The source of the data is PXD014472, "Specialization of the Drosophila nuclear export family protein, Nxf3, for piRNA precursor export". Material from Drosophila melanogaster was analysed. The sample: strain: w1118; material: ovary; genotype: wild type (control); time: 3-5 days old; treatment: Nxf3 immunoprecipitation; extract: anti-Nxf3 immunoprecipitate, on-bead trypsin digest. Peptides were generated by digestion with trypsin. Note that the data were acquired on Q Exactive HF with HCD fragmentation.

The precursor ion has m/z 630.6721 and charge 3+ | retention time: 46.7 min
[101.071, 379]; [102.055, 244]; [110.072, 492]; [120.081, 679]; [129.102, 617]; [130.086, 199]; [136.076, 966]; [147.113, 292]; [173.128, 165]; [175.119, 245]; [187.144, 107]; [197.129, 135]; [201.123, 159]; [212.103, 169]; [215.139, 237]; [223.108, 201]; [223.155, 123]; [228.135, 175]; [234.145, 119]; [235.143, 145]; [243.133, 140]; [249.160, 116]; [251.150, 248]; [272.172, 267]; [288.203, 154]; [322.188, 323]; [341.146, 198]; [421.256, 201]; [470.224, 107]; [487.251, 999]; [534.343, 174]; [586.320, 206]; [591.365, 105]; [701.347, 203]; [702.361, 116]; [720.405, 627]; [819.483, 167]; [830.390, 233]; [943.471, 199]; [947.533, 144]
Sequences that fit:
#1 LHAVLGEVQLEDVPNEK	secure
Mods: none | Calculated mass: 1888.9894 Da | Intensity explained: 67% | Backbone bonds with an ion: 12 of 16 | Stretches of unproven order: L1-H2, V8-Q9, P14-E16
Matched peaks:
y4 487.251
b7 720.405
y1-H2O 129.102
Imm-H 110.072
Imm-Q 101.071
b3 322.188
y1 147.113
b2 251.150
Imm-E 102.055
int(LE-CO) 215.139
y7 830.390
y5 586.320
y6 701.347
b4 421.256
y1-NH3 130.086
y8 943.471
int(PNE) 341.146
int(VQ) 228.135
b5 534.343
int(PN) 212.103
b9 947.533
int(LE) 243.133
int(VP) 197.129
a2 223.155
y4-NH3 470.224
b6 591.365